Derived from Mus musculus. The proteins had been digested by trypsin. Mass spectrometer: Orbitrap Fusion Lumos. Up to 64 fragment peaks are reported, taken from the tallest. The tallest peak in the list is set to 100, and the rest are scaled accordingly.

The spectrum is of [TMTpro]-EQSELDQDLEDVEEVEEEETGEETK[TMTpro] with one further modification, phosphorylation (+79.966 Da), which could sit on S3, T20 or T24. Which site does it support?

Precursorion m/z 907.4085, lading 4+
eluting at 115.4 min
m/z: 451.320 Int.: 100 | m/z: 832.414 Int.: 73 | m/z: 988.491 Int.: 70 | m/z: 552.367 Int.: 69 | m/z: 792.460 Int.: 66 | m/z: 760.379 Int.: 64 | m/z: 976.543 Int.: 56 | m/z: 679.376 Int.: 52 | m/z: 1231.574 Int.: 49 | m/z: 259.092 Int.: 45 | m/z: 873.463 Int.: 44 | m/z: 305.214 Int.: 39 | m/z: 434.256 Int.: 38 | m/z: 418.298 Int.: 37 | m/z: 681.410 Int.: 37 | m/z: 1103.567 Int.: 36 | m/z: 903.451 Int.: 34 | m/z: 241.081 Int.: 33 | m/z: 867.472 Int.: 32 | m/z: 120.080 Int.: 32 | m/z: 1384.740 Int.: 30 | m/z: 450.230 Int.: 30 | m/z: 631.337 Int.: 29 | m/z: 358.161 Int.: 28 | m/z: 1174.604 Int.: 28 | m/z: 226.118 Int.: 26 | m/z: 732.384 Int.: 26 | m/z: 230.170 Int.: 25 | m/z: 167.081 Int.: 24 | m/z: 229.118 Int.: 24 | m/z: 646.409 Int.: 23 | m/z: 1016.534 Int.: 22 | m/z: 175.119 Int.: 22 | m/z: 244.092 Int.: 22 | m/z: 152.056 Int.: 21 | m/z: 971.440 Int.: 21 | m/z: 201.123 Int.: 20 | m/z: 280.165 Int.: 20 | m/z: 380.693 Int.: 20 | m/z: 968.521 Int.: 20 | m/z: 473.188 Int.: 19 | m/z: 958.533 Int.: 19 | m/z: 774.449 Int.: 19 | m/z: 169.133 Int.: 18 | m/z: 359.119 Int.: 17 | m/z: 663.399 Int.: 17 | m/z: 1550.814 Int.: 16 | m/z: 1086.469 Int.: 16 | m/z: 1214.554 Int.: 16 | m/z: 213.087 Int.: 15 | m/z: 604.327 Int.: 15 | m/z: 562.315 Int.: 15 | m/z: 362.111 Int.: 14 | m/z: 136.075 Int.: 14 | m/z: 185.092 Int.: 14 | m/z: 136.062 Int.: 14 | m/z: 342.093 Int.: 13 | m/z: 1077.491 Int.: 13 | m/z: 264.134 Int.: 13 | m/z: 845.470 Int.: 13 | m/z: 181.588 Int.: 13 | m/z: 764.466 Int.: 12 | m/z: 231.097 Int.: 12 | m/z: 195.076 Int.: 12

The modified residue is S3: [TMTpro]-EQS[Phospho]ELDQDLEDVEEVEEEETGEETK[TMTpro]. y6 at 968.521, b5 at 971.440 and b6 at 1086.469 will fit S3 but will not fit T20. Supporting ion data: y2 at 552.367, y3 at 681.410 and y5 at 867.472. Fit: S3, not T24.

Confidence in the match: high
Fragment assignments: y1 (451.320), y2 (552.367), y3 (681.410), y5 (867.472), y6 (968.521), b1 (434.256), b2 (562.315), b5 (971.440), b6 (1086.469), y3-H2O (663.399), b3-H3PO4 (631.337), b4-H3PO4 (760.379), b5-H3PO4 (873.463), b6-H3PO4 (988.491), b8-H3PO4 (1231.574), int. ELD (358.161), int. DQD (359.119), int. DLED (473.188), intact tag (305.214)